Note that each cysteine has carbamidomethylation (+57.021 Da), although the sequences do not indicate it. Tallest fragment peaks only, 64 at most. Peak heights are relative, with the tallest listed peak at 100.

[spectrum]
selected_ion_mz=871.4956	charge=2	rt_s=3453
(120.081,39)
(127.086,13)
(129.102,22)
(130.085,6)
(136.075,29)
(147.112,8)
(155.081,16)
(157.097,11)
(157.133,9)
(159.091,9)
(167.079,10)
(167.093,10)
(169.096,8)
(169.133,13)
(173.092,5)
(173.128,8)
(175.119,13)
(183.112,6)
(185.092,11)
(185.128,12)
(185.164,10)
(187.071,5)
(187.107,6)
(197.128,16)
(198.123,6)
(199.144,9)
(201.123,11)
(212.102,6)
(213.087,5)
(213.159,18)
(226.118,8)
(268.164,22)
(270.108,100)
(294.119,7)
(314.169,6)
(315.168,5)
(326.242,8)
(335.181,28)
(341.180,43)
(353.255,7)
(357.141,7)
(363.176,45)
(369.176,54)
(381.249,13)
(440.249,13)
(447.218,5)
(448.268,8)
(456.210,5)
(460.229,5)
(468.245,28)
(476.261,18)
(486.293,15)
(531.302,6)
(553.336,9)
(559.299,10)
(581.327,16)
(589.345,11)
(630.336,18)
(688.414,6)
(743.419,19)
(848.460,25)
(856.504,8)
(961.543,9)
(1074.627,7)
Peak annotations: 486.293 y5 | 848.460 y9 | 961.543 y10 +I | 1074.627 y11 +I | 201.123 b2 +LS | 183.112 b2-H2O | 173.128 a2
Top hit: LSPGDVVIIPAGHPVAIS, probability 70%
Observed mass: 1740.977 Da

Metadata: Proteolysis was carried out with trypsin. Ion dissociation was performed by HCD.